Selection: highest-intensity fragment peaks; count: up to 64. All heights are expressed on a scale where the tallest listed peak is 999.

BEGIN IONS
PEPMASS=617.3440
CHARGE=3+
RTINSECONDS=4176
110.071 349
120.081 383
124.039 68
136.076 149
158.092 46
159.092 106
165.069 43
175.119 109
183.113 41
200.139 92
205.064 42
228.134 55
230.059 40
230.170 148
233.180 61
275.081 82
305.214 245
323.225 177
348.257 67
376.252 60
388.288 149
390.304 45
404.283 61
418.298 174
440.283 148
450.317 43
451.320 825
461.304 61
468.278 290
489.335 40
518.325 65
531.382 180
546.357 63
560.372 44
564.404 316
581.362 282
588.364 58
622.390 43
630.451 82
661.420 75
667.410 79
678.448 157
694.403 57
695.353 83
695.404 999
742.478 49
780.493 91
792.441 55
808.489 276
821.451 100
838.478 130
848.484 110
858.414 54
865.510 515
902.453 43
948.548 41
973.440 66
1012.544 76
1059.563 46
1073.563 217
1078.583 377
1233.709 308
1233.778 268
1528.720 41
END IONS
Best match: (tmtpro)-YLNLGM(ox)C(cam)NLK(tmtpro)
Est. probability: 60%
Other possibilities: (tmtpro)-YLNLGM(ox)C(cam)NIK(tmtpro) (40%)
I/L variants: identical fragment masses.
Observed mass: 1849.010 Da
Annotation (first sequence): 451.320 is y1, 564.404 is y2, 678.448 is y3, 838.478 is y4, 468.278 is b1, 581.362 is b2, 695.404 is b3, 808.489 is b4, 865.510 is b5, 1012.544 is b6, 661.420 is y3-NH3, 821.451 is y4-NH3, 848.484 is b5-NH3, 948.548 is b6-CH4SO, 440.283 is a1, 667.410 is a3, 780.493 is a4, 200.139 is int(LN-CO), 205.064 is int(GM(ox)), 228.134 is int(LN), 275.081 is int(C(cam)N), 136.076 is Y immonium, 305.214 is cleaved tag

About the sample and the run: This sample is of Rattus norvegicus origin. The proteins had been digested by trypsin. The peptides were measured on Q Exactive HF.